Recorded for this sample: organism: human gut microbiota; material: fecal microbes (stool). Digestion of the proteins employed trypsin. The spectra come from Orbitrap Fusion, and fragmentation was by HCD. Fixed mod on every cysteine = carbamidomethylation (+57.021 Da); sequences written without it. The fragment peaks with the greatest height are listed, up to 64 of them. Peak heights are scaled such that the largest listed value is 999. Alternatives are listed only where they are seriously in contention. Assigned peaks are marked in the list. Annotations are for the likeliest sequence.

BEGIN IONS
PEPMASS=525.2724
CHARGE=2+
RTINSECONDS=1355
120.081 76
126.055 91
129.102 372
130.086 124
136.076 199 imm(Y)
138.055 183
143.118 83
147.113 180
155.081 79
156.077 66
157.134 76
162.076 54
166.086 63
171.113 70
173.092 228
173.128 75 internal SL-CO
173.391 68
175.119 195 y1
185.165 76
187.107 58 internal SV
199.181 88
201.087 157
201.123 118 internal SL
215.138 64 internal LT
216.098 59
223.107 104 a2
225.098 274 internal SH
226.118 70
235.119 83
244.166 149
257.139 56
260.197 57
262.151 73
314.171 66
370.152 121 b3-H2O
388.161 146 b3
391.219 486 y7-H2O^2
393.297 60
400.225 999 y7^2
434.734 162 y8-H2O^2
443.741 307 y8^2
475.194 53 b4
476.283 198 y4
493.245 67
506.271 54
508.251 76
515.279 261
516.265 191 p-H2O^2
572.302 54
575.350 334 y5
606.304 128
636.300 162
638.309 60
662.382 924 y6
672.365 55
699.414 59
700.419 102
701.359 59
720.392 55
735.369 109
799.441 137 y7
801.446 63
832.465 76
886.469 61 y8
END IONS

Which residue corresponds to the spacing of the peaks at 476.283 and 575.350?
A gap of 99.067 fits valine (V), residue mass 99.068.

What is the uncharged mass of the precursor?
1048.530 Da, found by subtracting 1.00728 from the m/z and multiplying the difference by 2.

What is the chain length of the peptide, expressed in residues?
9 residues long.

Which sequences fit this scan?
YSHSVSLTR (99%)

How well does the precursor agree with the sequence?
Error +0.1 ppm vs. calculated m/z 525.2724.

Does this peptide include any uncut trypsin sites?
Zero missed sites.

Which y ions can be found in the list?
y1, y4, y5, y6, y7 and y8.